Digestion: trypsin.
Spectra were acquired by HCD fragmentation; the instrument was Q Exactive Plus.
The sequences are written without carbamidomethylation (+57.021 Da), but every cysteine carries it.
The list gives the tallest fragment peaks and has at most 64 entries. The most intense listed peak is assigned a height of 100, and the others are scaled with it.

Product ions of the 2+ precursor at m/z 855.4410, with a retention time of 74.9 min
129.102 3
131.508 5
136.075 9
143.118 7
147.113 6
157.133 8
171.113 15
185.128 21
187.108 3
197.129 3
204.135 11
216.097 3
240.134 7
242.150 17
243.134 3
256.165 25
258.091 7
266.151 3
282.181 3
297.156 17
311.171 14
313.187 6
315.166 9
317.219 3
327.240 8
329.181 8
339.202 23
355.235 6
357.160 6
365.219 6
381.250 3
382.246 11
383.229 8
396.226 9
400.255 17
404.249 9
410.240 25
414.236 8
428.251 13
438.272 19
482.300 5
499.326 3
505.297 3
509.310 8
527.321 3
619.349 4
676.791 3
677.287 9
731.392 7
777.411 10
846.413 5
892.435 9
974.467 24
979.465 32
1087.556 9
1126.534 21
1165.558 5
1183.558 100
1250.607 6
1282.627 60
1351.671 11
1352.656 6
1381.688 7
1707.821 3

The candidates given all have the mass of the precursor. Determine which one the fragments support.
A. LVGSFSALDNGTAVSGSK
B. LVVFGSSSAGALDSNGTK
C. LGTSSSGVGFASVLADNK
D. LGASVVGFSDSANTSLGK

Select D (LGASVVGFSDSANTSLGK).

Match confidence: 0.99
Annotated peaks: [(129.10, "y1-H2O"), (143.12, "a2"), (147.11, "y1"), (171.11, "b2"), (187.11, "y2-NH3"), (204.14, "y2"), (216.10, "int NT"), (242.15, "b3"), (256.17, "int VVG"), (311.17, "b4-H2O"), (315.17, "int GASV"), (317.22, "y3"), (329.18, "b4"), (400.26, "a5"), (404.25, "y4"), (410.24, "b5-H2O"), (428.25, "b5"), (499.33, "a6"), (505.30, "y5"), (509.31, "b6-H2O"), (527.32, "b6"), (619.35, "y6"), (777.41, "y8"), (892.44, "y9"), (979.47, "y10"), (1126.53, "y11"), (1165.56, "y12-H2O"), (1183.56, "y12"), (1282.63, "y13"), (1381.69, "y14")]